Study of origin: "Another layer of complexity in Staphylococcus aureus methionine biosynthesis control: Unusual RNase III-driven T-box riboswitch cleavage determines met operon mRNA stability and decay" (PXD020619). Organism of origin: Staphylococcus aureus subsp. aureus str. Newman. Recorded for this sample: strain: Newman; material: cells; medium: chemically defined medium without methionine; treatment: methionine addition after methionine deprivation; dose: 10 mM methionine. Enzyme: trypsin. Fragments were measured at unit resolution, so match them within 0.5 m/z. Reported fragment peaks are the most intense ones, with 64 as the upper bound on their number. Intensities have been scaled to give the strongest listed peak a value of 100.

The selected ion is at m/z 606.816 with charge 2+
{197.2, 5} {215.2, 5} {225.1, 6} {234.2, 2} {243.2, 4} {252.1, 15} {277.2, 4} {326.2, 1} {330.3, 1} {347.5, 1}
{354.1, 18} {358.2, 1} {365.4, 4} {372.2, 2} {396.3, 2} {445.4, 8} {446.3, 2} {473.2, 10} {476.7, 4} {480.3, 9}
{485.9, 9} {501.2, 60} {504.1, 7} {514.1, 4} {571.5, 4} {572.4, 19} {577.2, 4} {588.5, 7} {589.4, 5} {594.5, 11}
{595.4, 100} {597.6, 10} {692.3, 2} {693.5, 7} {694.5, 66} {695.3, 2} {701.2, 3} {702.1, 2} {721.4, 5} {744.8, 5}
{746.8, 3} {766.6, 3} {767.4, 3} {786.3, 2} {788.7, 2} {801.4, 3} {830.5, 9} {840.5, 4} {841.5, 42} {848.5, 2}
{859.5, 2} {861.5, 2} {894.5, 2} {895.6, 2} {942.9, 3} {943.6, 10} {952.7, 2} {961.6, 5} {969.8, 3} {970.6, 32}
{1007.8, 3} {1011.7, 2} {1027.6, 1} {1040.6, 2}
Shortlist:
* EIEFVDDLPK(+8.01): 0.99
Mods: a heavy SILAC label on K10
Molecular formula: C49[13C]6H85N9[15N]2O19
Backbone bonds with an ion: 7 of 9
Protein match: Putative long chain fatty acid-CoA ligase VraA (NWMN_2506, A0A0H3KAL4)
Protein's organism: Staphylococcus aureus
Order not fixed by the main ion series: E1-I2, P9-K10
Fragment annotation: a2 = 215.2 | b2-H2O = 225.1 | y2-H2O = 234.2 | b2 = 243.2 | y2 = 252.1 | b3-H2O = 354.1 | y3 = 365.4 | b3 = 372.2 | y4 = 480.3 | y8²⁺ = 485.9 | b4-H2O = 501.2 | y5 = 595.4 | prec-H2O²⁺ = 597.6 | y6 = 694.5 | y6 M+1 = 695.3 | b7-H2O = 830.5 | y7 = 841.5 | b7 = 848.5 | b8-H2O = 943.6 | b8 = 961.6 | y8 = 970.6 | b9-H2O = 1040.6